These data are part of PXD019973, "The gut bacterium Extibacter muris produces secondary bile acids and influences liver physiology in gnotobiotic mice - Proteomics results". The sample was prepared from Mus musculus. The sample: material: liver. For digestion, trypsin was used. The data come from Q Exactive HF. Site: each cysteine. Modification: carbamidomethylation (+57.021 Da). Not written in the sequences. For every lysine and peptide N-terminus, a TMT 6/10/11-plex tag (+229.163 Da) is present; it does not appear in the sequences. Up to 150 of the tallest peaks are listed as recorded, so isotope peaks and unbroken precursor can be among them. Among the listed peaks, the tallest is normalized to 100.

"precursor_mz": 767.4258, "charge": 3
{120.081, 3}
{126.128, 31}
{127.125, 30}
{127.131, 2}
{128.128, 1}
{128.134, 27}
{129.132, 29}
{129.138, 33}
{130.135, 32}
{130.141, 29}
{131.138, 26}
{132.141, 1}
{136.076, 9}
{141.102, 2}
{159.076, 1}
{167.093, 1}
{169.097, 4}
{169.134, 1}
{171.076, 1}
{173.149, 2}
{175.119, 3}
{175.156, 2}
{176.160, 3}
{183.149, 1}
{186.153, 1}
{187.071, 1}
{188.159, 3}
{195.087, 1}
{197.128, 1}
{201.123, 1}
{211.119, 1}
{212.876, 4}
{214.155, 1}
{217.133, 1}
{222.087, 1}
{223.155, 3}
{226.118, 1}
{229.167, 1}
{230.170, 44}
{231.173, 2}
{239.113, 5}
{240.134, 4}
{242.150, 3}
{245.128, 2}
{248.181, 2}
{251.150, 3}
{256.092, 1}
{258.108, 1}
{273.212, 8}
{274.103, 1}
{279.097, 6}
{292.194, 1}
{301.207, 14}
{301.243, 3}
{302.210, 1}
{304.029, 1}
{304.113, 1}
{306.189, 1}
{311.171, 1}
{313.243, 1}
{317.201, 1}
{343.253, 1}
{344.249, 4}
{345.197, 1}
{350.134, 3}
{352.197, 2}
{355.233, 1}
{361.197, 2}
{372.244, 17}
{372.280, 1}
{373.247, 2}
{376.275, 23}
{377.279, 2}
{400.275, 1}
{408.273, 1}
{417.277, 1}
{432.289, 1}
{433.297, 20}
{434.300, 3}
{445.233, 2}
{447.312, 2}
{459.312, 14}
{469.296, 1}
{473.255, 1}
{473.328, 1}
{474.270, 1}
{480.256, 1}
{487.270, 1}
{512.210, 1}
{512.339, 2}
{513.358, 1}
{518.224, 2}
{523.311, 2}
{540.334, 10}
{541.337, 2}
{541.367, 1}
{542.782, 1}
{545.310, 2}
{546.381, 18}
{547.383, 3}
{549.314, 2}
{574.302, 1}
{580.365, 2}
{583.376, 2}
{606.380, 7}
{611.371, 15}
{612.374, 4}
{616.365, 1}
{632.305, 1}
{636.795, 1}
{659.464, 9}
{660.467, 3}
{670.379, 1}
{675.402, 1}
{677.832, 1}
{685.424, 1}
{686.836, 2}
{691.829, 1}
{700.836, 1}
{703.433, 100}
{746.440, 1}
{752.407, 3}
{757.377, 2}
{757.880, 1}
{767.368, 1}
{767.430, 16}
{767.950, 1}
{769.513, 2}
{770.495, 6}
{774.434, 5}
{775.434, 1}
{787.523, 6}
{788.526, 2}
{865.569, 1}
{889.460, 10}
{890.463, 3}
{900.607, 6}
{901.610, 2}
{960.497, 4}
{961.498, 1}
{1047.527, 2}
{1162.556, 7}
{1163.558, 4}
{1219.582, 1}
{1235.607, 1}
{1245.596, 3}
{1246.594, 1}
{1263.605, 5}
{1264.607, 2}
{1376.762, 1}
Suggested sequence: AAPAAYDASDTHLQILGK (prob. 99%)
Monoisotopic mass: 2299.2578 Da
Mass error: -1.0 ppm
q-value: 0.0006
From protein: Guanidinoacetate N-methyltransferase (Gamt, O35969)
Protein positions: 22-39
Organism: Mus musculus
Order not shown by the fragments: none
Identified fragments:
| m/z | ion |
|---|---|
| 126.128 | tag reporter |
| 127.125 | tag reporter |
| 127.131 | tag reporter |
| 128.128 | tag reporter |
| 128.134 | tag reporter |
| 129.132 | tag reporter |
| 129.138 | tag reporter |
| 130.135 | tag reporter |
| 130.141 | tag reporter |
| 131.138 | tag reporter |
| 132.141 | tag reporter iso1 |
| 136.076 | immonium Y |
| 141.102 | AP-CO internal |
| 159.076 | AS internal |
| 169.097 | AP internal |
| 187.071 | DA internal |
| 211.119 | TH-CO internal |
| 214.155 | LQ-CO internal |
| 223.155 | HL-CO internal |
| 230.170 | tag ion |
| 231.173 | tag ion iso1 |
| 239.113 | TH internal |
| 240.134 | APA internal |
| 242.150 | LQ internal |
| 251.150 | HL internal |
| 256.092 | DAS-H2O internal |
| 273.212 | a1 |
| 274.103 | DAS internal |
| 279.097 | YD internal |
| 301.207 | b1 |
| 302.210 | b1 iso1 |
| 304.113 | SDT internal |
| 311.171 | APAA internal |
| 344.249 | a2 |
| 350.134 | AYD internal |
| 352.197 | THL internal |
| 355.233 | LQI internal |
| 372.244 | b2 |
| 373.247 | b2 iso1 |
| 376.275 | y1 |
| 377.279 | y1 iso1 |
| 433.297 | y2 |
| 434.300 | y2 iso1 |
| 469.296 | b3 |
| 480.256 | THLQ internal |
| 512.339 | a4 |
| 518.224 | PAAYD internal |
| 540.334 | b4 |
| 541.337 | b4 iso1 |
| 546.381 | y3 |
| 547.383 | y3 iso1 |
| 583.376 | a5 |
| 611.371 | b5 |
| 612.374 | b5 iso1 |
| 659.464 | y4 |
| 660.467 | y4 iso1 |
| 691.829 | b12-H2O++ |
| 700.836 | b12++ |
| 746.440 | a6 |
| 757.377 | b13++ |
| 757.880 | b13++ iso1 |
| 767.430 | prec+++ |
| 770.495 | y5-NH3 |
| 774.434 | b6 |
| 775.434 | b6 iso1 |
| 787.523 | y5 |
| 788.526 | y5 iso1 |
| 889.460 | b7 |
| 890.463 | b7 iso1 |
| 900.607 | y6 |
| 901.610 | y6 iso1 |
| 960.497 | b8 |
| 961.498 | b8 iso1 |
| 1047.527 | b9 |
| 1162.556 | b10 |
| 1163.558 | b10 iso1 |
| 1235.607 | a11 |
| 1245.596 | b11-H2O |
| 1246.594 | b11-H2O iso1 |
| 1263.605 | b11 |
| 1264.607 | b11 iso1 |